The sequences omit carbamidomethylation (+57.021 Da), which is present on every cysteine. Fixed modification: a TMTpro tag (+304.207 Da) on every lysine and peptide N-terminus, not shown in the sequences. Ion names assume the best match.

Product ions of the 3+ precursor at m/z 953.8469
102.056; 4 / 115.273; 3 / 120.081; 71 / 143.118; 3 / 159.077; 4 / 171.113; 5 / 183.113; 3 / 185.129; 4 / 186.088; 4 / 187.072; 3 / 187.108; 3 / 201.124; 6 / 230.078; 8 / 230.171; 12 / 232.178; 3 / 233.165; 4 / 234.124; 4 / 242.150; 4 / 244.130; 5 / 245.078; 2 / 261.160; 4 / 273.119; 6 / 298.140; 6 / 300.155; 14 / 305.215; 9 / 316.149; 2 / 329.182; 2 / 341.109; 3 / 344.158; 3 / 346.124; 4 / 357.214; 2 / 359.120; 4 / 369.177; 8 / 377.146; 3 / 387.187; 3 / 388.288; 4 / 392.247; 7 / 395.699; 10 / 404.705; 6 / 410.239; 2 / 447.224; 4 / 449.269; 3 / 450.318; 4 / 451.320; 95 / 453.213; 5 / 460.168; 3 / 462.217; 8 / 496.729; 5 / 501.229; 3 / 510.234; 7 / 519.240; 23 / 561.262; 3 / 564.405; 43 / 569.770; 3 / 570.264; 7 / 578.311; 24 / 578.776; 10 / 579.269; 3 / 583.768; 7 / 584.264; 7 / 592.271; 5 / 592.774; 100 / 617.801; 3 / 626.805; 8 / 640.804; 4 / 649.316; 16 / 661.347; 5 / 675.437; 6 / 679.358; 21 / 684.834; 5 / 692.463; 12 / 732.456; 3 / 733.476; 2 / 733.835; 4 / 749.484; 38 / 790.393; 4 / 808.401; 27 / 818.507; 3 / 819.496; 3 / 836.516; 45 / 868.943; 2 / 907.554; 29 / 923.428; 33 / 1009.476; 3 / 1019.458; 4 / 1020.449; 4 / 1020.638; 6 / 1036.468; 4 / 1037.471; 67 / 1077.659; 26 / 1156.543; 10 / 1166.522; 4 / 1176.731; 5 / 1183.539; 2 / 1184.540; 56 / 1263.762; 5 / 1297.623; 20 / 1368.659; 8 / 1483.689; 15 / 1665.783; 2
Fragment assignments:
y1 +K: 451.320
y2 +I: 564.405
y3 +Q: 692.463
y4 +G: 749.484
y5 +S: 836.516
y6 +A: 907.554
y7 +L: 1020.638
y8 +G: 1077.659
y9 +V: 1176.731
y10 +S: 1263.762
b1 +S: 392.247
b2 +G: 449.269
b3 +E: 578.311
b4 +T: 679.358
b5 +E: 808.401
b6 +D: 923.428
b7 +N: 1037.471
b8 +F: 1184.540
b9 +I: 1297.623
b10 +A: 1368.659
b11 +D: 1483.689
y3-17: 675.437
y4-17: 732.456
y5-18: 818.507
y5-17: 819.496
b4-18: 661.347
b5-18: 790.393
b7-18: 1019.458
b7-17: 1020.449
b8-18: 1166.522
b13-18: 1665.783
a7: 1009.476
a8: 1156.543
internal-GL-28: 143.118
internal-AS: 159.077
internal-GL: 171.113
internal-LS-18: 183.113
internal-IA: 185.129
internal-GQ: 186.088
internal-GE: 187.072
internal-SV: 187.108
internal-LS: 201.124
internal-DN: 230.078
internal-FI-28: 233.165
internal-QI: 242.150
internal-SVG: 244.130
internal-ED: 245.078
internal-FI: 261.160
internal-SGQ: 273.119
internal-DLS-18: 298.140
internal-IAD: 300.155
internal-DLS: 316.149
internal-GLAS: 329.182
internal-EDN-18: 341.109
internal-ASGQ: 344.158
internal-TED: 346.124
internal-LSVG: 357.214
internal-EDN: 359.120
internal-DNF: 377.146
internal-ADLS: 387.187
internal-FIAD: 447.224
internal-TEDN: 460.168
Imm-E: 102.056
Imm-F: 120.081
tag ion: 305.215
Sequences that fit: {"SGETEDNFIADLSVGLASGQIK": "99%"}
Mods: only the fixed ones; Molecular formula: C112[13C]14H205N27[15N]4O43; Precursor error: +1.1 ppm; Bonds covered: 21 of 21; Precursor neutral mass: 2858.519 Da; Order not shown by the fragments: none

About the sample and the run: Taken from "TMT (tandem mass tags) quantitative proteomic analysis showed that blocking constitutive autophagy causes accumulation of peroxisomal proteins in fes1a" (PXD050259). This one is from Arabidopsis thaliana. The sample: material: seedlings; medium: MS solid medium. The digestion used trypsin. Instrument used: Q Exactive HF. Fragmentation used: HCD.